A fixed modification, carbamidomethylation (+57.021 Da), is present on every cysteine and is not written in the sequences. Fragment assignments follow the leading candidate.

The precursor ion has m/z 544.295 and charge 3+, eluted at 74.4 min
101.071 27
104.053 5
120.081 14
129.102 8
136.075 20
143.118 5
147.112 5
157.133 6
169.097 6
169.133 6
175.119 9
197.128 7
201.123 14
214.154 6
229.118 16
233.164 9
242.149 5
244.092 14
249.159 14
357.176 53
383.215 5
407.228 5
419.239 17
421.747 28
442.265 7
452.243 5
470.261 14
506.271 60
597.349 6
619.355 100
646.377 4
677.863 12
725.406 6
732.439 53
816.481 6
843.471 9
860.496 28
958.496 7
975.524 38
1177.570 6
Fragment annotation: 175.119 is y1 +R, 383.215 is y3 +AH, 597.349 is y5 +TL, 725.406 is y6 +Q, 677.863 is y12²⁺, 452.243 is y12³⁺, 249.159 is a2, 101.071 is Imm-Q, 120.081 is Imm-F, 136.075 is Imm-Y
Proposed peptides:
* LYPAFNSLQTLAHR 0.90
Mods: none
Monoisotopic mass: 1629.8627 Da
Share of listed intensity explained: 18%
Bond coverage: 5 of 13
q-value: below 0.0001
Probably mixed in: IDQIISPFR/2 at m/z 544.81, with 229.118 is b2, 357.176 is b3, 419.239 is y3, 470.261 is b4, 506.271 is y4, 619.355 is y5, 732.439 is y6, 860.496 is y7, 975.524 is y8

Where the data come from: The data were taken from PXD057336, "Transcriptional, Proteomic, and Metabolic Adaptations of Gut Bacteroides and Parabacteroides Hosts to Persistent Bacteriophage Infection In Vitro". Digestion of the proteins employed trypsin. Mass spectrometer: Orbitrap Exploris 480. Fragmentation method: HCD.